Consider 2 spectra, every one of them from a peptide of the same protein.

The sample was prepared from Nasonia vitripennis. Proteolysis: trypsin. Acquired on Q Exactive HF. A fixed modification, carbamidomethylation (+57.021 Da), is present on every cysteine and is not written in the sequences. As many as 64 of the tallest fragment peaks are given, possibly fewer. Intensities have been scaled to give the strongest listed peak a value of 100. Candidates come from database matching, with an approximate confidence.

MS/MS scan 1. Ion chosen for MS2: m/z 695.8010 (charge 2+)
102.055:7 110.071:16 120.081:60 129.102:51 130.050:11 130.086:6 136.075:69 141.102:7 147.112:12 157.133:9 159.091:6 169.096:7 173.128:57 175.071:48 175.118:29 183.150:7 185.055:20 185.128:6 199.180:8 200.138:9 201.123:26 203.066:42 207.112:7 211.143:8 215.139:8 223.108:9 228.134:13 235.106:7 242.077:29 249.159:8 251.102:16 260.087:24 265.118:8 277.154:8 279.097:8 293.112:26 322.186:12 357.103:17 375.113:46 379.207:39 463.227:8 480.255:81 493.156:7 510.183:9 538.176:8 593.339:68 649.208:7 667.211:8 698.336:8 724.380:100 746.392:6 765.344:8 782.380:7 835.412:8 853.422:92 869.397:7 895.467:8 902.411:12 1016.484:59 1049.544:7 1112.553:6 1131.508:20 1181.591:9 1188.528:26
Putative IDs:
  DSGDYEMITGFR - almost certain
What each peak is:
| m/z | ion |
|---|---|
| 102.055 | immonium E |
| 120.081 | immonium F |
| 136.075 | immonium Y |
| 175.071 | a2 |
| 175.118 | y1 |
| 185.055 | b2-H2O |
| 203.066 | b2 |
| 215.139 | internal IT |
| 242.077 | b3-H2O |
| 251.102 | internal DY-CO |
| 260.087 | b3 |
| 265.118 | internal YE-CO |
| 279.097 | internal DY |
| 293.112 | internal YE |
| 322.186 | y2 |
| 357.103 | b4-H2O |
| 375.113 | b4 |
| 379.207 | y3 |
| 463.227 | y4-NH3 |
| 480.255 | y4 |
| 510.183 | a5 |
| 538.176 | b5 |
| 593.339 | y5 |
| 649.208 | b6-H2O |
| 724.380 | y6 |
| 835.412 | y7-H2O |
| 853.422 | y7 |
| 1016.484 | y8 |
| 1131.508 | y9 |
| 1188.528 | y10 |

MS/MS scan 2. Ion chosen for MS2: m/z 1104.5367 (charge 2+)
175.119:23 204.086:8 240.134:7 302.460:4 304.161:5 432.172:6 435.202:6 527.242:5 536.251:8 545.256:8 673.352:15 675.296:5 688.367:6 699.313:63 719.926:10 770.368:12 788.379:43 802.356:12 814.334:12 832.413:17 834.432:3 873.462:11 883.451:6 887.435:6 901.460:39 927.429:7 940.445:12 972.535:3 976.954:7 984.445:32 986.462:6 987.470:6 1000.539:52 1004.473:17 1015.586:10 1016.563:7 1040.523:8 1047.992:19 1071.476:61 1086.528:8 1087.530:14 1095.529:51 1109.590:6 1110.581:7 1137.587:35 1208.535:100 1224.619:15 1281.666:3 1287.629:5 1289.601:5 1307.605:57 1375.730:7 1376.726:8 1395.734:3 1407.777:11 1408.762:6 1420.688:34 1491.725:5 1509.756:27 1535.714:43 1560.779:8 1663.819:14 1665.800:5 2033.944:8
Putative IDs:
  ISGASEKDIVHSGLDYTMER - almost certain
What each peak is:
| m/z | ion |
|---|---|
| 175.119 | y1 |
| 240.134 | b3-H2O |
| 304.161 | y2 |
| 435.202 | y3 |
| 527.242 | b6-H2O |
| 536.251 | y4 |
| 545.256 | b6 |
| 673.352 | b7 |
| 699.313 | y5 |
| 770.368 | b8-H2O |
| 788.379 | b8 |
| 814.334 | y6 |
| 832.413 | y14++ |
| 873.462 | a9 |
| 883.451 | b9-H2O |
| 887.435 | b17++ |
| 901.460 | b9 |
| 927.429 | y7 |
| 940.445 | y16++ |
| 972.535 | a10 |
| 984.445 | y8 |
| 1000.539 | b10 |
| 1004.473 | y18++ |
| 1047.992 | y19++ |
| 1071.476 | y9 |
| 1095.529 | parent-H2O++ |
| 1109.590 | a11 |
| 1137.587 | b11 |
| 1208.535 | y10 |
| 1224.619 | b12 |
| 1289.601 | y11-H2O |
| 1307.605 | y11 |
| 1376.726 | b14-H2O |
| 1420.688 | y12 |
| 1509.756 | b15 |
| 1535.714 | y13 |
| 1663.819 | y14 |
| 2033.944 | b19 |

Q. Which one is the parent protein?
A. glutamate dehydrogenase [NAD(P)(+)] (100123602, A0A7M7GH58).

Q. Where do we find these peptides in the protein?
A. DSGDYEMITGFR (115-126), ISGASEKDIVHSGLDYTMER (488-507).

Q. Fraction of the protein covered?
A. 32 of 548 amino acid residues (6%).